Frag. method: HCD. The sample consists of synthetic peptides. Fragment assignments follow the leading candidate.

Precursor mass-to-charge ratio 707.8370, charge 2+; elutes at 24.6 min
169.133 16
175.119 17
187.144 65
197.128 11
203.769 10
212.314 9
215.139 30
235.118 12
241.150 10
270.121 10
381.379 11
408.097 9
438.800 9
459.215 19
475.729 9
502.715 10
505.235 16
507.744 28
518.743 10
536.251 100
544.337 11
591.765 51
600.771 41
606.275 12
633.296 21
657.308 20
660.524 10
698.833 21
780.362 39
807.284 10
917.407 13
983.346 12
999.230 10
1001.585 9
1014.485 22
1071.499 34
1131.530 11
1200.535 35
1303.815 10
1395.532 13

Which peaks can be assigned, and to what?
175.119 -> y1, 187.144 -> a2, 197.128 -> b2-H2O, 215.139 -> b2, 235.118 -> internal PH, 459.215 -> y7++, 505.235 -> y4, 507.744 -> y8++, 536.251 -> y9++, 591.765 -> y10-H2O++, 600.771 -> y10++, 633.296 -> y5, 657.308 -> y11++, 698.833 -> precursor-H2O++, 780.362 -> y6, 1014.485 -> y8, 1071.499 -> y9, 1200.535 -> y10

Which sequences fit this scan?
TLEGPHFQSNER (99%)

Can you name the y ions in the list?
y1, y4, y5, y6, y7, y8, y9, y10 and y11.

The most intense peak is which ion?
m/z 536.251 is labelled y9++, which refers to the last 9 residues (GPHFQSNER), charge 2+.

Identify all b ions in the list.
b2.

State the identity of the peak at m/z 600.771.
The peak at m/z 600.771 is y10++: the last 10 residues (EGPHFQSNER), charge 2+.